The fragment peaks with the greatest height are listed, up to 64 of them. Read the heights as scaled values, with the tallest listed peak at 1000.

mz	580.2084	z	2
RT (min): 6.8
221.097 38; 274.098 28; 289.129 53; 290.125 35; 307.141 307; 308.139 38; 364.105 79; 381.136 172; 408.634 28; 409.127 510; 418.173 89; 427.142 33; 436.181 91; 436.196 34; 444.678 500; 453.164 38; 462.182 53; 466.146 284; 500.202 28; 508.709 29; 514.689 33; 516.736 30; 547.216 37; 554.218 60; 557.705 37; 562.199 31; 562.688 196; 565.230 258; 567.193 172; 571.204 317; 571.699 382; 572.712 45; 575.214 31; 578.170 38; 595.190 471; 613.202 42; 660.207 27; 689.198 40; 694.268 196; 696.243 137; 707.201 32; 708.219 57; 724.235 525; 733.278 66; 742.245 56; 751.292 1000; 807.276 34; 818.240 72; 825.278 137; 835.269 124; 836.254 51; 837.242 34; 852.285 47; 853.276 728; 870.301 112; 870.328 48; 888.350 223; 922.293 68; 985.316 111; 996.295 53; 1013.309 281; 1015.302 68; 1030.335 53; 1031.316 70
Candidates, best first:
- C[+39.9949]QHGEEEC[+57.0215]K - highly likely, 90%
PTMs: cyclised carbamidomethylation on C1 and carbamidomethylation on C8 | Precursor error: -4.1 ppm | Backbone bonds with an ion: 8 of 8 | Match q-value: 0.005 | Source protein: Gamma-interferon-inducible lysosomal thiol reductase (IFI30, P13284) | Species: Homo sapiens | Precursor neutral mass: 1158.402 Da
Peak identities: 751.292 [y6]; 853.276 [b7]; 724.235 [b6]; 409.127 [b3]; 444.678 [y7++]; 595.190 [b5]; 571.699 [precursor-NH3++]; 571.204 [precursor-H2O++]; 307.141 [y2]; 466.146 [b4]; 1013.309 [b8]; 565.230 [y4]; 888.350 [y7]; 694.268 [y5]; 567.193 [a5]; 381.136 [a3]; 696.243 [a6]; 825.278 [a7]; 835.269 [b7-H2O]; 985.316 [a8]; 436.181 [y3]; 418.173 [y3-H2O]; 733.278 [y6-H2O]; 996.295 [b8-NH3]; 836.254 [b7-NH3]; 870.328 [y7-H2O]; 578.170 [b5-NH3]; 547.216 [y4-H2O]; 427.142 [b7++]; 707.201 [b6-NH3]; 508.709 [y8++]; 500.202 [y8-NH3++]

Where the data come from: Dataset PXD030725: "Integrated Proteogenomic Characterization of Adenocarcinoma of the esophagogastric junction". The sample was sourced from Homo sapiens. The protein sample was treated with trypsin for digestion. Instrument for these spectra: autoflex.